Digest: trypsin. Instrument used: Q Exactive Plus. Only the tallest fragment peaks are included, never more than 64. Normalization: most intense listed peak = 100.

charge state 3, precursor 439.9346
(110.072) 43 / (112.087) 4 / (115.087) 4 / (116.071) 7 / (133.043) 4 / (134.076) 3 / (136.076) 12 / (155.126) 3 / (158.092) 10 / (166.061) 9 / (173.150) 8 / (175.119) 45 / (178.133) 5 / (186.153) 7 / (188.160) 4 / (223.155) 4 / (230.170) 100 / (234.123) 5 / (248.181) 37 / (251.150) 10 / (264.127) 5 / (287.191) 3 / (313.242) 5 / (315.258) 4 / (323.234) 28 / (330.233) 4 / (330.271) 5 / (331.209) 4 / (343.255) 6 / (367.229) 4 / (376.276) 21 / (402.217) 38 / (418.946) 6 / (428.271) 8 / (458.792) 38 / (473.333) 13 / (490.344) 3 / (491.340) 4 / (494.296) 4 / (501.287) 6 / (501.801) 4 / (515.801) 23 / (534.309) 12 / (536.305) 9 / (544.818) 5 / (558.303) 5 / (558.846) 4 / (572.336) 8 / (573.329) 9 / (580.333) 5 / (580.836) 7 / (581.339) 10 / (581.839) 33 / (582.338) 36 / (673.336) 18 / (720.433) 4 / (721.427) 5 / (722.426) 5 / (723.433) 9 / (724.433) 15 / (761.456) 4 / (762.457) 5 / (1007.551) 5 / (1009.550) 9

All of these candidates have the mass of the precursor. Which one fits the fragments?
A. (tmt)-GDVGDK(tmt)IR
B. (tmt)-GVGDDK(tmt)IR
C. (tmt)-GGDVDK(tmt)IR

A

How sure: firm
Explained peaks: 112.087 (R-NH3 immonium) | 158.092 (y1-NH3) | 175.119 (y1) | 230.170 (cleaved tag) | 287.191 (b1) | 323.234 (y3++) | 402.217 (b2) | 458.792 (y6++) | 501.287 (b3) | 515.801 (b6++) | 558.303 (b4) | 572.336 (b7++) | 673.336 (b5)